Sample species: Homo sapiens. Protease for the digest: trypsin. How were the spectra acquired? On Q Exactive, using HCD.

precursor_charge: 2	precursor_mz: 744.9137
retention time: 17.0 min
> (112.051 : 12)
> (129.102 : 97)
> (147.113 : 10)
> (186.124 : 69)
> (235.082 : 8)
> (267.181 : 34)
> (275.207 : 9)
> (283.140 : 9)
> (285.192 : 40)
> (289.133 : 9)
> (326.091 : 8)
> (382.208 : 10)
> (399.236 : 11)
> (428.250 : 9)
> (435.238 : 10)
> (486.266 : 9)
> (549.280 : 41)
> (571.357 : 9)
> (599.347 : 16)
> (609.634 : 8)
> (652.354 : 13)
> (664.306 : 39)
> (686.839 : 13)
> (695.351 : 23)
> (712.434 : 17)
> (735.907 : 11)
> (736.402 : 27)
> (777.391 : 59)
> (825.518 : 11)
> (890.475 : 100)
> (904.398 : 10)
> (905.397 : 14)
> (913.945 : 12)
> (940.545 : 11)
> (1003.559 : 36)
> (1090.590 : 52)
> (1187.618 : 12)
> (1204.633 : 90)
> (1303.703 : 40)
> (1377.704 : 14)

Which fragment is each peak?
129.102 [y1-H2O] | 147.113 [y1] | 186.124 [b2] | 267.181 [b3-H2O] | 275.207 [y2] | 285.192 [b3] | 289.133 [int C(cam)K] | 382.208 [b4-NH3] | 399.236 [b4] | 428.250 [int NSII] | 435.238 [y3] | 486.266 [b5] | 549.280 [y4] | 571.357 [a6] | 599.347 [b6] | 652.354 [y11^2+] | 664.306 [y5] | 712.434 [b7] | 735.907 [p-H2O^2+] | 736.402 [p-NH3^2+] | 777.391 [y6] | 825.518 [b8] | 890.475 [y7] | 940.545 [b9] | 1003.559 [y8] | 1090.590 [y9] | 1204.633 [y10] | 1303.703 [y11]

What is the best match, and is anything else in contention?
  GKVNSIIIDNC(cam)KK - confident

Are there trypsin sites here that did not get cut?
2; cleavage was missed after K2 and K12.

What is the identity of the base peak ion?
The peak at m/z 890.475 is assigned to y7, which represents the last 7 residues (IIDNCKK), charge 1+.

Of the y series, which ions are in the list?
y1, y2, y3, y4, y5, y6, y7, y8, y9, y10 and y11.